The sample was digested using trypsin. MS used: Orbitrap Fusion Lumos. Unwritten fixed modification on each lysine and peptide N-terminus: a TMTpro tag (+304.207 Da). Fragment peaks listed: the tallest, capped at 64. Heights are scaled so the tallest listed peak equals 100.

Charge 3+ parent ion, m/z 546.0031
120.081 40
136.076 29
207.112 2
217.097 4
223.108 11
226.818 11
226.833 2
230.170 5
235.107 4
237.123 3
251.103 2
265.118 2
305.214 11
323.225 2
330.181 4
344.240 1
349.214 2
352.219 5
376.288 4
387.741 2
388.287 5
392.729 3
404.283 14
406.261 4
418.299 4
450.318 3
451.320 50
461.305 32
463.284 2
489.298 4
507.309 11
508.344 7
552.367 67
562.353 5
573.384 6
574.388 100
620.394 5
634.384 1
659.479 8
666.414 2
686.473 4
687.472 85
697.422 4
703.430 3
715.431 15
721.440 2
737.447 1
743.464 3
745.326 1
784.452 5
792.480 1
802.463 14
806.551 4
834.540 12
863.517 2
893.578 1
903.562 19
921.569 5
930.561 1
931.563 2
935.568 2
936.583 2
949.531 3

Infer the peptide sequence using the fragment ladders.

Precursor (3+) at m/z 546.0031: neutral mass 1634.987 Da.

Stepping through the y ions from the C-terminus, beginning from water plus a proton (19.018):
y1 451.320: +432.302 = K(+304.21)
y2 552.367: +101.047 = T
y3 715.431: +163.064 = Y
y4 802.463: +87.032 = S
y5 949.531: +147.068 = F
Step from the last y ion to MH+: 686.46 = unidentified residues

Here is the b series, read from the N-terminus and starting from a proton (1.007):
b1 404.283: +403.276 = V with the terminal +304.21
b2 461.305: +57.022 = G
b3 574.388: +113.083 = L/I
b4 687.472: +113.084 = L/I
b5 834.540: +147.068 = F
b6 921.569: +87.029 = S
The whole peptide (MH+ - H2O) lies 696.42 above the last b ion, matching unidentified residues

The peptide matched here is VGLLFSYTK; its mass is calculated as 1634.989 Da. The mass differences alone cannot distinguish L from I.

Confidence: confident, 99%
Fragment annotation: 574.388 -> b3 | 687.472 -> b4 | 552.367 -> y2 | 451.320 -> y1 | 120.081 -> imm. F | 461.305 -> b2 | 136.076 -> imm. Y | 903.562 -> b6-18 | 715.431 -> y3 | 802.463 -> y4 | 404.283 -> b1 | 834.540 -> b5 | 305.214 -> cleaved tag | 223.108 -> SY-28 internal | 659.479 -> a4 | 784.452 -> y4-18 | 921.569 -> b6 | 235.107 -> FS internal | 806.551 -> a5 | 217.097 -> FS-18 internal | 697.422 -> y3-18 | 376.288 -> a1 | 392.729 -> y4-18^2 | 237.123 -> YT-28 internal | 949.531 -> y5 | 251.103 -> SY internal | 349.214 -> y3-18^2 | 265.118 -> YT internal | 207.112 -> FS-28 internal | 893.578 -> a6